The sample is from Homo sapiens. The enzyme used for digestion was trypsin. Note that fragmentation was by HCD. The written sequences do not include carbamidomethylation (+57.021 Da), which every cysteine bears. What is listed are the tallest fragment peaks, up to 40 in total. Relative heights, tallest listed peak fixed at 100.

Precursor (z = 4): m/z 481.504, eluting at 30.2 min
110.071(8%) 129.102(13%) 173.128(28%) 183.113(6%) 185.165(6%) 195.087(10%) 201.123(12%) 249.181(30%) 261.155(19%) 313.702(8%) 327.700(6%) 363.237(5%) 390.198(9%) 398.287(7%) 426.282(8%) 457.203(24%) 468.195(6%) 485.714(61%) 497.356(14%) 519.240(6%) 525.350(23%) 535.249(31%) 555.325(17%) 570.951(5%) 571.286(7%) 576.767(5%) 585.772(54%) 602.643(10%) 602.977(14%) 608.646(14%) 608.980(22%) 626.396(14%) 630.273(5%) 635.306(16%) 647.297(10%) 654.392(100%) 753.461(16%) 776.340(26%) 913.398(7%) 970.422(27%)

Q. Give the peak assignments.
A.
261.155 → y3 +GGK
390.198 → y4 +E
519.240 → y5 +E
647.297 → y6 +Q
776.340 → y7 +E
913.398 → y8 +H
457.203 → y8++
970.422 → y9 +G
485.714 → y9++
535.249 → y10++ +V
585.772 → y11++ +T
635.306 → y12++ +V
570.951 → y16+++
608.646 → y17+++ +L
426.282 → b4
525.350 → b5 +V
654.392 → b6 +E
327.700 → b6++
753.461 → b7 +V
129.102 → y1-H2O
630.273 → y6-NH3
576.767 → y11-H2O++
185.165 → a2
398.287 → a4
497.356 → a5
626.396 → a6
173.128 → internal-VT-CO
183.113 → internal-VT-H2O
195.087 → internal-GH
201.123 → internal-VT
110.071 → imm H
571.286 → y16+++ 13C
608.980 → y17+++ 13C

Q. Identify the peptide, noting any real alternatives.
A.
1. VLRGVEVTVGHEQEEGGK, confident

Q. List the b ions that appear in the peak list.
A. b4, b5, b6 and b7.

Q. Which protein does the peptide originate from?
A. Glutamine amidotransferase-like class 1 domain-containing protein 3, mitochondrial (GATD3, P0DPI2), residues 186 to 203.

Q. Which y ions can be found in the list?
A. y3, y4, y5, y6, y7, y8, y9, y10, y11, y12, y16 and y17.